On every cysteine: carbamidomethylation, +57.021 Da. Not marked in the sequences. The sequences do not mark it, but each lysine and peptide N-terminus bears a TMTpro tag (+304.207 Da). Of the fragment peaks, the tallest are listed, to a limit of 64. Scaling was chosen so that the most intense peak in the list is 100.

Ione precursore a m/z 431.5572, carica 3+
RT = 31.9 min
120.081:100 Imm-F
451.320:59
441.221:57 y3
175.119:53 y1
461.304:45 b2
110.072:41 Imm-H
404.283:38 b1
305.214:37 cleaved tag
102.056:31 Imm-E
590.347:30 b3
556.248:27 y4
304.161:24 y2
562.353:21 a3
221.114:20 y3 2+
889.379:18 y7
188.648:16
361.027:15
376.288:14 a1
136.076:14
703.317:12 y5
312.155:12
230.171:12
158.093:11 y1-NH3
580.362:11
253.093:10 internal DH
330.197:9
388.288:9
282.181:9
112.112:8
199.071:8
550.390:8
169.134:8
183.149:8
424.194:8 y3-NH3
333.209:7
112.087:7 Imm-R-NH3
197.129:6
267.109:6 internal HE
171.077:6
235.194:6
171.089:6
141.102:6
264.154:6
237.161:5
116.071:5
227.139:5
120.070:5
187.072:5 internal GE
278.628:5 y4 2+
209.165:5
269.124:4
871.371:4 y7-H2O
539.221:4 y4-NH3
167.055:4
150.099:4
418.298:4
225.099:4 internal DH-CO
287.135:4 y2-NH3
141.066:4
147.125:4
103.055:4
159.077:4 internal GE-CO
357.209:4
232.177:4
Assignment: VGEFDHER
Estimated confidence: high
Molecular formula: C50[13C]7H86N14[15N]2O18
Precursor neutral mass: 1291.650 Da
Residues whose order the peaks leave open: none

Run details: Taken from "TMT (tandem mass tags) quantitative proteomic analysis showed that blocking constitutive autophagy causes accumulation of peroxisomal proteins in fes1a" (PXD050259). The specimen is from Arabidopsis thaliana. Sample conditions: material: seedlings; medium: MS solid medium. Digestion: trypsin. Mass spectrometer Q Exactive HF, fragmentation HCD.